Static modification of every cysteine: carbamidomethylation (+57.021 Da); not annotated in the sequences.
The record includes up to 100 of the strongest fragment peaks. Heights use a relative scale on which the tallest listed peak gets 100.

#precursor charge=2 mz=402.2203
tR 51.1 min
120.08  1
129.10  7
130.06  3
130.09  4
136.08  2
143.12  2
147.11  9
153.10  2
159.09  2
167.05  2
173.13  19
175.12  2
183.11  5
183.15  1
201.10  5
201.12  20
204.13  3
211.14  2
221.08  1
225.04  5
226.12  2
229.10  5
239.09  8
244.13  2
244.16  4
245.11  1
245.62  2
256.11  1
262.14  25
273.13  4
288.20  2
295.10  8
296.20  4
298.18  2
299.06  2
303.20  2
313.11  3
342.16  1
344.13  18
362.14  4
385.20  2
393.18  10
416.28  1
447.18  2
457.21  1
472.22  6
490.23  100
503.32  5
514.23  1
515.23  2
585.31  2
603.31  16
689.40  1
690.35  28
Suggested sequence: ISIPMDK
Confidence: almost certain
Mods: none
Calculated monoisotopic mass: 802.4259 Da
Error: +0.2 ppm
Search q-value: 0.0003
Neutral mass: 802.426 Da
Residues the ladder does not order: none
Annotated peaks: y1-H2O at 129.10; y1-NH3 at 130.09; y1 at 147.11; a2 at 173.13; b2-H2O at 183.11; int(IP-CO) at 183.15; int(PM-CO) at 201.10; b2 at 201.12; int(IP) at 211.14; int(PM) at 229.10; y2-H2O at 244.13; y2-NH3 at 245.11; y4^2+ at 245.62; y2 at 262.14; b3-H2O at 296.20; int(SIP) at 298.18; int(PMD) at 344.13; y3 at 393.18; int(IPMD) at 457.21; y4-H2O at 472.22; y4 at 490.23; y5-H2O at 585.31; y5 at 603.31; y6 at 690.35

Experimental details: The sample was prepared from Marchantia polymorpha. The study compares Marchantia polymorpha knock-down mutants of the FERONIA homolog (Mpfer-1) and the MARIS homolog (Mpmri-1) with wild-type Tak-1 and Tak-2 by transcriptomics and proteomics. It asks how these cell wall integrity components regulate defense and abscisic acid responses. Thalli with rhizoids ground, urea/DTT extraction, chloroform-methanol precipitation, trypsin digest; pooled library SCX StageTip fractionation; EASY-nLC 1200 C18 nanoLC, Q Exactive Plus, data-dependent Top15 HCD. Recorded for this sample: run type: fraction series; material: thallus with rhizoids; pooled conditions: Tak-1, Tak-2, Mpfer-1, Mpmri-1; extract: strong cation exchange fractionation; fraction: SCX fraction 6. The digesting enzyme was trypsin. Peptides were fragmented with HCD and the spectra were recorded on Q Exactive Plus.